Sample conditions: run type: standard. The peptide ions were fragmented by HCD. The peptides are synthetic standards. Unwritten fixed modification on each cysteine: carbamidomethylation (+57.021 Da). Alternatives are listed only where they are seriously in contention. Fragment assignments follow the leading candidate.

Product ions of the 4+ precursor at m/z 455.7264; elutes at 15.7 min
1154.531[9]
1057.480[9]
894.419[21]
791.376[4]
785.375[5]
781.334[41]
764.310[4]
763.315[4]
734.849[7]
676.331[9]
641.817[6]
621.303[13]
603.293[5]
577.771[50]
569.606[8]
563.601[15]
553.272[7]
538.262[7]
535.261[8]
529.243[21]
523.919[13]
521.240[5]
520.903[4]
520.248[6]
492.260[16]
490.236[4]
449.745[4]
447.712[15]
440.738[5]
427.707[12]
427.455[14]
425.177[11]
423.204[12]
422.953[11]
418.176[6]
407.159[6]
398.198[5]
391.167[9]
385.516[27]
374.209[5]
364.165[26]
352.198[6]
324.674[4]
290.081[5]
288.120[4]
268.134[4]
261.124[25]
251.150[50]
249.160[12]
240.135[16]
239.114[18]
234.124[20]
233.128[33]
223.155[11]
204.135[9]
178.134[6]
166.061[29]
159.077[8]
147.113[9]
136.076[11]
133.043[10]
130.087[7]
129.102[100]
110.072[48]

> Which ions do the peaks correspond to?
y_1 at 147.113, y_2 at 204.135, y_3 at 364.165, y_4 at 492.260, y_5 at 621.303, y_6 at 781.334, y_6^2+ at 391.167, y_7 at 894.419, y_7^2+ at 447.712, y_8 at 1057.480, y_8^2+ at 529.243, y_9 at 1154.531, y_9^2+ at 577.771, y_9^3+ at 385.516, y_10^2+ at 641.817, y_12^2+ at 734.849, y_12^3+ at 490.236, y_13^2+ at 785.375, y_13^3+ at 523.919, y_14^3+ at 569.606, y_14^4+ at 427.455, b_2 at 251.150, b_3 at 352.198, b_5 at 538.262, y_1-H2O at 129.102, y_1-NH3 at 130.087, y_5-H2O at 603.293, y_6-NH3 at 764.310, b_5-H2O at 520.248, b_6-H2O^2+ at 324.674, a_2 at 223.155, internal-TG at 159.077, internal-PY-CO at 233.128, internal-HT at 239.114, internal-PY at 261.124, internal-TGE at 288.120, internal-CE at 290.081, internal-PYI at 374.209, internal-CEK at 418.176, internal-HTGE at 425.177, internal-PYICEK at 791.376, imm H at 110.072, imm C(cam) at 133.043, imm Y at 136.076, y_14^4+ isotope at 427.707

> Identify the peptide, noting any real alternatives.
IHTGEKPYICEKCGK
Confidence in the match: 99%
Runners-up: none found